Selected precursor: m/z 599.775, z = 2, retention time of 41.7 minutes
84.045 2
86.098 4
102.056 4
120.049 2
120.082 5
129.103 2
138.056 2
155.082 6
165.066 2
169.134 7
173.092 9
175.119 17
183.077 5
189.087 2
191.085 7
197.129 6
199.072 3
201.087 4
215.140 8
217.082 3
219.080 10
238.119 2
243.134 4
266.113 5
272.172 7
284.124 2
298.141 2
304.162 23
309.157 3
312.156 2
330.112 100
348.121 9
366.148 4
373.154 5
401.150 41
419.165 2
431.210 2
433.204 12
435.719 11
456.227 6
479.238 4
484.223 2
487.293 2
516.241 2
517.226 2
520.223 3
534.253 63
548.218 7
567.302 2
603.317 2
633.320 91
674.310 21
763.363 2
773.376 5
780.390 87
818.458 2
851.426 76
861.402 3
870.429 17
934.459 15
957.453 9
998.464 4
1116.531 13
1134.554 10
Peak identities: 175.119 -> y1, 304.162 -> y2, 433.204 -> y3, 534.253 -> y4, 633.320 -> y5, 780.390 -> y6, 851.426 -> y7, 998.464 -> y8, 201.087 -> b2, 348.121 -> b3, 516.241 -> y4-H2O, 517.226 -> y4-NH3, 763.363 -> y6-NH3, 934.459 -> y8-CH4SO, 183.077 -> b2-H2O, 284.124 -> b3-CH4SO, 330.112 -> b3-H2O, 401.150 -> b4-H2O, 548.218 -> b5-H2O, 102.056 -> a1, 173.092 -> a2, 191.085 -> int(AM[Oxidation]-CO), 219.080 -> int(AM[Oxidation]), 366.148 -> int(M[Oxidation]AF), 84.045 -> E-H2O immonium, 120.082 -> F immonium
Hits:
- EAM[Oxidation]AFVTEER	99%
Modifications: oxidation on M3
Elemental formula: C50H79N13O19S
Calculated mass: 1197.5336 Da
Taxon: Homo sapiens
Observed mass: 1197.535 Da
Stretches of unproven order: E1-A2

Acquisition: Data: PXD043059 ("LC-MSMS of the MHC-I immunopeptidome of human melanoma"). The sample was sourced from Homo sapiens. Recorded for this sample: extract: MHC class I immunoprecipitated peptides. Protease digestion: not performed. What were the spectra measured on? orbitrap.